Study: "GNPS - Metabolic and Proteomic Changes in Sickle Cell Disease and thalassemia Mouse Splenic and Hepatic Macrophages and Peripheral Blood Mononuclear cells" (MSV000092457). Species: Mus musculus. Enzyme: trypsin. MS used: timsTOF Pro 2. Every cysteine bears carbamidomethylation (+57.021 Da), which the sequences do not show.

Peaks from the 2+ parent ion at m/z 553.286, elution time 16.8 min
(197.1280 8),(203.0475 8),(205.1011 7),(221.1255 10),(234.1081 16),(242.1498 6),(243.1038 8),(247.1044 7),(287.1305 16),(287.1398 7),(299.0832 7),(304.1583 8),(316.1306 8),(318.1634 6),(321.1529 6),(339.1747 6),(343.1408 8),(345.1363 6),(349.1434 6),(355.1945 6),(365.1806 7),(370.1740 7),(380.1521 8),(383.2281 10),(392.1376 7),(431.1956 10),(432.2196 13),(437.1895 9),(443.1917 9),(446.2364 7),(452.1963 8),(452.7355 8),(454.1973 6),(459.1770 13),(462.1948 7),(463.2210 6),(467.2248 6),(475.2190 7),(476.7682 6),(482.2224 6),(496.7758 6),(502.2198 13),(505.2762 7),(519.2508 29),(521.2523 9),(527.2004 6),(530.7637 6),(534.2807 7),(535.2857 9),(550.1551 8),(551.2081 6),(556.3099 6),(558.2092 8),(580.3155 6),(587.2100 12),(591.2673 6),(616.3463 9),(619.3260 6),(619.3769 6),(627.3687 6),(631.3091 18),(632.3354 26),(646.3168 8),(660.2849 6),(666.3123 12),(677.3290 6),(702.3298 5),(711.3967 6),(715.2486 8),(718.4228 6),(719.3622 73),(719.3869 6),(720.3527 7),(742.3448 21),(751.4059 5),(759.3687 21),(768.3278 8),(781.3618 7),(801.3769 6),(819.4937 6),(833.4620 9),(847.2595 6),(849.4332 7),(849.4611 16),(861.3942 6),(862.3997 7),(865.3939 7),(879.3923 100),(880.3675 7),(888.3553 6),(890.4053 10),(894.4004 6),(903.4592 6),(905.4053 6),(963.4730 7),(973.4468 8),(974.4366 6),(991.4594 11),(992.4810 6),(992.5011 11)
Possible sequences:
- LLCSISQER - firm
PTMs: only the fixed ones | Calculated monoisotopic mass: 1104.5597 Da | Matched intensity: 30% | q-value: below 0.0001
Annotated peaks:
879.3923 → y7
719.3622 → y6
519.2508 → y4
632.3354 → y5
287.1305 → y2-NH3
432.2196 → y3
502.2198 → y4-NH3
431.1956 → y7-H2O 2+
304.1583 → y2
861.3942 → y7-H2O
992.4810 → y8